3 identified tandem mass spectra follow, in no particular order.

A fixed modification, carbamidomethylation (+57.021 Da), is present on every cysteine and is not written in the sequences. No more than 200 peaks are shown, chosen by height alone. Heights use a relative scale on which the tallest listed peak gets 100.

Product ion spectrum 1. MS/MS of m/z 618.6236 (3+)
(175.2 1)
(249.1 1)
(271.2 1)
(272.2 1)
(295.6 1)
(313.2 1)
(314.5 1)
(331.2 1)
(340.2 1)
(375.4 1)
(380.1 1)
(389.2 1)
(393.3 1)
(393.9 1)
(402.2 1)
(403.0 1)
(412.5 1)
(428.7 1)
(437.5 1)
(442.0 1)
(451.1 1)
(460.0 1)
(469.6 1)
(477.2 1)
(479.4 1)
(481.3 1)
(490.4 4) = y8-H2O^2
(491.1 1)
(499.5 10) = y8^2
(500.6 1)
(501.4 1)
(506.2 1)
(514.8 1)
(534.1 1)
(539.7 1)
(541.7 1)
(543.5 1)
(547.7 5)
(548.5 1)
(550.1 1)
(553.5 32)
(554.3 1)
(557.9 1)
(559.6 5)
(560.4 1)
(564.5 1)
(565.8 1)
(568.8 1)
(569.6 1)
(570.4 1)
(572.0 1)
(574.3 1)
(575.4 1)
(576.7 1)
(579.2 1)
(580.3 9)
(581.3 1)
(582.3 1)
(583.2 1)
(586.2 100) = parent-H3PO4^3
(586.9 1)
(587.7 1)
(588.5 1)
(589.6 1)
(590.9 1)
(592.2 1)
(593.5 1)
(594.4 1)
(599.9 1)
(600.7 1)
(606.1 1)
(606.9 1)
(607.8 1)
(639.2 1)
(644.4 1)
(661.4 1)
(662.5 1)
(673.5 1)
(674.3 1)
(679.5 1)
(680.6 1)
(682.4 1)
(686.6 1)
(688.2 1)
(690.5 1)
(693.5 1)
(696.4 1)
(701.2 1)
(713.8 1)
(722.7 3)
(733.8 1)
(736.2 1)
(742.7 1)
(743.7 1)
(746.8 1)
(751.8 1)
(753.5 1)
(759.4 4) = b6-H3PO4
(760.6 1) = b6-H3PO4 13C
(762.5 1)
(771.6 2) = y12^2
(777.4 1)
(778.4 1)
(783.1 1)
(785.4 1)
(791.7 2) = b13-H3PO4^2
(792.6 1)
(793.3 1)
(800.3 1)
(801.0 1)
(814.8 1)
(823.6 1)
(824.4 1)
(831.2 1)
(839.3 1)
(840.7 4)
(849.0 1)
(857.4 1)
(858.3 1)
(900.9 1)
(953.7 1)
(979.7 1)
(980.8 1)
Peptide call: RRPS(ph)LS(ph)PPPPYRDR
Posterior probability: 0.85

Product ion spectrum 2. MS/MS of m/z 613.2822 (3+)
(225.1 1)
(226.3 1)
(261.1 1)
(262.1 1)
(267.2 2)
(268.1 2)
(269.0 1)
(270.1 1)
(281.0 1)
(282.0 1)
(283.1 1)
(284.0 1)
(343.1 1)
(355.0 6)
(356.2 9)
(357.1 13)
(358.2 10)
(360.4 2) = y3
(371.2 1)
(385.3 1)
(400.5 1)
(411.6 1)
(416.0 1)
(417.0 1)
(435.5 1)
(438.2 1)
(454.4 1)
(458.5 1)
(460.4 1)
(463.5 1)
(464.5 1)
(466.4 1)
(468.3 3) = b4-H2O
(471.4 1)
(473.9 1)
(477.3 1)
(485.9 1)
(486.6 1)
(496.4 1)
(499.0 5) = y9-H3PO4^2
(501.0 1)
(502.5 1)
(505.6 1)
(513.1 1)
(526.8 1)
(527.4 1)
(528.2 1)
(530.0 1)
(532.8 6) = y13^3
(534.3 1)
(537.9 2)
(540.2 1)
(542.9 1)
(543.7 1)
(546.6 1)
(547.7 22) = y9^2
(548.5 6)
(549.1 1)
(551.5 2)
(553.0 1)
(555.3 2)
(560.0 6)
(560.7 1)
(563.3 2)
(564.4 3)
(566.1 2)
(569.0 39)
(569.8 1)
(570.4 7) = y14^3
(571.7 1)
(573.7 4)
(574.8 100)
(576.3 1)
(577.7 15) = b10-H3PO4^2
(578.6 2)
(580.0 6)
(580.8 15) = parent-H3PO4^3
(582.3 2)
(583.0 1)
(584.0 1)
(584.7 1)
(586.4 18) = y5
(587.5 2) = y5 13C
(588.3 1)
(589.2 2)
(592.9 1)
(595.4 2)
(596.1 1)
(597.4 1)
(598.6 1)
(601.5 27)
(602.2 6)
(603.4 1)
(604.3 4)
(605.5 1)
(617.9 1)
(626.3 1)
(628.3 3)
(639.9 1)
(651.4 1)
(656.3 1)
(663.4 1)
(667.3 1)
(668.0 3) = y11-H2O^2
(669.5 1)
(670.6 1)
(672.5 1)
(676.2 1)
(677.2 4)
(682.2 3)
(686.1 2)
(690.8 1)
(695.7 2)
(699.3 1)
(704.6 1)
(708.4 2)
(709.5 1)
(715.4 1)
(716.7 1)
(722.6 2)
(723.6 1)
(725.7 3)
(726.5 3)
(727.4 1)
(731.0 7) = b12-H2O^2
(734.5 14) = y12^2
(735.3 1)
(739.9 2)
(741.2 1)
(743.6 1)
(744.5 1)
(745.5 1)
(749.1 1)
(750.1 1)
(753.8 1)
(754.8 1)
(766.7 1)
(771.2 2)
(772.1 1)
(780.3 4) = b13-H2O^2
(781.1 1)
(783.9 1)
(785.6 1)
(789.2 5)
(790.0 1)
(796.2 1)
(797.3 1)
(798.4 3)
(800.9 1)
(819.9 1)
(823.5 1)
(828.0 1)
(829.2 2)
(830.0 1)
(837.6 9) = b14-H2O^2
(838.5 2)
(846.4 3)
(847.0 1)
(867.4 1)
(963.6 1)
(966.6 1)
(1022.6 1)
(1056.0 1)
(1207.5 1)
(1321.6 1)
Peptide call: ELKDEEARNS(ph)PEVNK
Posterior probability: 0.99
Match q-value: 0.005

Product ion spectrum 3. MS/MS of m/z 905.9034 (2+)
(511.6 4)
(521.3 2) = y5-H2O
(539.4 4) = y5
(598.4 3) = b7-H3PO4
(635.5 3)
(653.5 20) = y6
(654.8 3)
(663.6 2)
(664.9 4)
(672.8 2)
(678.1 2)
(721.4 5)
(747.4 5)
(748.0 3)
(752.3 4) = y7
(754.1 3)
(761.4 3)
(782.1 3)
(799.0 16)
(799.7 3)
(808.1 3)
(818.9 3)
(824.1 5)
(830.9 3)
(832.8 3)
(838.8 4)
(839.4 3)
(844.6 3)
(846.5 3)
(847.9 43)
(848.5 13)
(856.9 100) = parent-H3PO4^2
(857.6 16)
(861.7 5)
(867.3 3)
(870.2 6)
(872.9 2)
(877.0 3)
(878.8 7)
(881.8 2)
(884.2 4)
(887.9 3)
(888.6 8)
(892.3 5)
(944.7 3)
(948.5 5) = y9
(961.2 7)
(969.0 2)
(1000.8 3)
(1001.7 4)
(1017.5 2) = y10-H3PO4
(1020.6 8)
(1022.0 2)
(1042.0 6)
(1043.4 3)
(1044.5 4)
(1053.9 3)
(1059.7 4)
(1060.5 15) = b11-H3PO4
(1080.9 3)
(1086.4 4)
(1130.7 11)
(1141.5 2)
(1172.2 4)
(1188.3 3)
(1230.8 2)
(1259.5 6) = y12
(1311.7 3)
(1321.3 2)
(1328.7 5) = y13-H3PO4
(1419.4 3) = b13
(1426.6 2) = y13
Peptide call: LSALS(ph)GSS(ph)PVVNFGTSK
Posterior probability: 0.85
Other possibilities: LSALS(ph)GS(ph)SPVVNFGTSK, 0.05; LSALSGS(ph)S(ph)PVVNFGTSK, 0.05

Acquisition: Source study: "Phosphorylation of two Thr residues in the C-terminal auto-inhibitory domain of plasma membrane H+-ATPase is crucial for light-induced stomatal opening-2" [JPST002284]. Sample: Arabidopsis thaliana. Proteolysis was carried out with trypsin. Spectra were acquired on LTQ Orbitrap. Expect fragment mass errors of up to 0.5 m/z.